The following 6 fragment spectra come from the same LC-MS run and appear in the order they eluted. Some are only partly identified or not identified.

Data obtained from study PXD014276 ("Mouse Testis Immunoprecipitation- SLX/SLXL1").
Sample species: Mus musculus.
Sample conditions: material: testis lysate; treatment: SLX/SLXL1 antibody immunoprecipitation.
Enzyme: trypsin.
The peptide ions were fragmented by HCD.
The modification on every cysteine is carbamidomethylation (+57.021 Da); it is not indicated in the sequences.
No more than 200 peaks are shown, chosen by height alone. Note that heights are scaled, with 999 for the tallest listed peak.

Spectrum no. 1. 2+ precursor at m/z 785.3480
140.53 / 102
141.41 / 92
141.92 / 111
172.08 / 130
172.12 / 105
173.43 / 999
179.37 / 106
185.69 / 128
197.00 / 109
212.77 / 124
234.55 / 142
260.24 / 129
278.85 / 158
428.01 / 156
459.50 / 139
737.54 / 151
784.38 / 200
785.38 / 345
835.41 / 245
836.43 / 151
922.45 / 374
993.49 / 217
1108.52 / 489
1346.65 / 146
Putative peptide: ASSSEDASTLTSEER
Confidence: 0.90
Monoisotopic mass: 1568.6802 Da; Share of listed intensity explained: 26%; Cleavages seen: 4 of 14; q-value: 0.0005
Annotated peaks:
y7	835.41
y8	922.45
y9	993.49
y10	1108.52

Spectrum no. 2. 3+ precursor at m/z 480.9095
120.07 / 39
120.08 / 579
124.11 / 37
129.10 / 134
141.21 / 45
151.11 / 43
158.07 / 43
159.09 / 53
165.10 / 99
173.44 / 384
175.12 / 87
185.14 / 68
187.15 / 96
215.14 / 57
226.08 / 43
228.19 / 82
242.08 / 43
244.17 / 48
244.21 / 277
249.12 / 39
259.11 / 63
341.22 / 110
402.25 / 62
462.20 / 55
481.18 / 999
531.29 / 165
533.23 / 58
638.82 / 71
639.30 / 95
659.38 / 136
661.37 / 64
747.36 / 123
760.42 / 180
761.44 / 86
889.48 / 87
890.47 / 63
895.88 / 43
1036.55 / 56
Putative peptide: FQEFETKENIR
Confidence: 0.99
Monoisotopic mass: 1439.7045 Da; Share of listed intensity explained: 31%; Cleavages seen: 7 of 10; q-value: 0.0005
Annotated peaks:
y1	175.12
y3	402.25
y4	531.29
y5	659.38
y6	760.42
y7	889.48
y8	1036.55
y10-NH3^2+	638.82
b2-NH3	259.11
Imm-F	120.08

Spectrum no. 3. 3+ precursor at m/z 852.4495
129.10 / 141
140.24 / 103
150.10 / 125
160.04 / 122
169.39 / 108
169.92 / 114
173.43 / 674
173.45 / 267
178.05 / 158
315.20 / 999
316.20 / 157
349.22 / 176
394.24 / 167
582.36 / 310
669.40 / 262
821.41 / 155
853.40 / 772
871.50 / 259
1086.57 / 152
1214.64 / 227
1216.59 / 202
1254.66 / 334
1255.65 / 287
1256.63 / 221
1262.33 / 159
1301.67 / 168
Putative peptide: KPPAPPSPVQSQSPSTNWSPAVPAK
Confidence: 0.90
Monoisotopic mass: 2554.3180 Da; Share of listed intensity explained: 47%; Cleavages seen: 8 of 24; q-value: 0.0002
Annotated peaks:
y3	315.20
y6	582.36
y7	669.40
y12	1254.66
b4	394.24
b9	871.50
b11	1086.57
b12	1214.64
b13	1301.67
y1-H2O	129.10
y3 13C	316.20

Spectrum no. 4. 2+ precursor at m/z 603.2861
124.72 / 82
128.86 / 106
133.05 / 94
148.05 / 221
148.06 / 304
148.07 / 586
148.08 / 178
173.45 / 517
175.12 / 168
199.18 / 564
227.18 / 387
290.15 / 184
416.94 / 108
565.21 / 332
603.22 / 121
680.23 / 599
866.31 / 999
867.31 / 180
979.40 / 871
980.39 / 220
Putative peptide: LLLWDCDDR
Confidence: 0.99
Monoisotopic mass: 1204.5547 Da; Share of listed intensity explained: 66%; Cleavages seen: 6 of 8; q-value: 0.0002
Annotated peaks:
y1	175.12
y2	290.15
y4	565.21
y5	680.23
y6	866.31
y7	979.40
b2	227.18
a2	199.18
y6 13C	867.31
y7 13C	980.39

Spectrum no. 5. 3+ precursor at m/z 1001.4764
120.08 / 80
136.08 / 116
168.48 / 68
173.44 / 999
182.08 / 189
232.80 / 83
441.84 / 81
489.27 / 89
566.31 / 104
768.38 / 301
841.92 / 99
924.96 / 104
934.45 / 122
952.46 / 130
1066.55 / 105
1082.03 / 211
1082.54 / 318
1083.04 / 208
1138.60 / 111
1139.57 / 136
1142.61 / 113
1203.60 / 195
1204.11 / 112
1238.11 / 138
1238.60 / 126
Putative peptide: ALMLHSDPSILGYSLHGPSGEIESVDDY
Confidence: 0.60
Annotated peaks:
y1	182.08
b5	566.31
b7	768.38
b9	952.46
b21^2+	1082.03
b9-H2O	934.45
Imm-Y	136.08
b21^2+ 13C	1082.54
b21^2+ 13C2	1083.04

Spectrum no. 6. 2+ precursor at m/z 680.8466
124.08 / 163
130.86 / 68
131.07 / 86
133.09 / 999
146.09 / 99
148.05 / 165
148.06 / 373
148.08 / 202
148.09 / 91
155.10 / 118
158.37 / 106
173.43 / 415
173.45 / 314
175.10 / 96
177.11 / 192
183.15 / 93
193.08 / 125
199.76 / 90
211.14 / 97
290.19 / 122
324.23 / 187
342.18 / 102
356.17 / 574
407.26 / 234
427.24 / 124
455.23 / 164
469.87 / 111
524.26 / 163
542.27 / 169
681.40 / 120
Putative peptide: (-17.03)-QLMVSMPLLTASS
Confidence: 0.90
Monoisotopic mass: 1359.6778 Da; Share of listed intensity explained: 27%; Cleavages seen: 4 of 12; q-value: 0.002
Annotated peaks:
y2	193.08
b3	356.17
b4	455.23
b5	542.27
b5-H2O	524.26
a4	427.24
internal PLL	324.23
internal MPL	342.18